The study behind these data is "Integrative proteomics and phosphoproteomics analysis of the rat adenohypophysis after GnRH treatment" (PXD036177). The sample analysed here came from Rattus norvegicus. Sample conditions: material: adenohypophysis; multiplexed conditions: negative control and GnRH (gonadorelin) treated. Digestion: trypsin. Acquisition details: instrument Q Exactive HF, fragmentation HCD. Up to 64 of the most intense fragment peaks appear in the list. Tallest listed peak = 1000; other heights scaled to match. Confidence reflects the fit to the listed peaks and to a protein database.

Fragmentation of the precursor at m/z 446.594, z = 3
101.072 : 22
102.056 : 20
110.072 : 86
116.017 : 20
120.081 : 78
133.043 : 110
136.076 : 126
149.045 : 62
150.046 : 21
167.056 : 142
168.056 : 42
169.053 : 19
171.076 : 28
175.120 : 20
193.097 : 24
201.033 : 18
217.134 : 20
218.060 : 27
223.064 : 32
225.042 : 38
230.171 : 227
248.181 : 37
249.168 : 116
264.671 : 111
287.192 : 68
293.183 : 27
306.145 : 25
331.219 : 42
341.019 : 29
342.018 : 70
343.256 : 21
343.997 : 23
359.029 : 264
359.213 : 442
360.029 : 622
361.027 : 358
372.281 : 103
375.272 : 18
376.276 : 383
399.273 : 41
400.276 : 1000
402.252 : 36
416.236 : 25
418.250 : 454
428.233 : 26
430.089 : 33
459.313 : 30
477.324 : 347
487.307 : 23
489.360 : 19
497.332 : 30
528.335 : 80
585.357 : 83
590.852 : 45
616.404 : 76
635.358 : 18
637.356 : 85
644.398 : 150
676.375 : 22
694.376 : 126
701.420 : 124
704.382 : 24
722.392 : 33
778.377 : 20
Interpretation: (+229.16)-GLPFGC(+57.02)TK(+229.16)
ID confidence: 99%
Elemental formula: C55[13C]8H102N12[15N]2O15S
Monoisotopic mass: 1336.7579 Da
From protein: Heterogeneous nuclear ribonucleoprotein F (Hnrnpf, Q794E4)
Location: 117-124
Precursor neutral mass: 1336.760 Da
Stretches of unproven order: none
Identified fragments:
ion	m/z
b2	400.276
y1	376.276
y2	477.324
cleaved tag	230.171
b4	644.398
y4	694.376
b5	701.420
imm. C(cam)	133.043
a2	372.281
y3	637.356
imm. F	120.081
a4	616.404
b1	287.192
y2-H2O	459.313
b3	497.332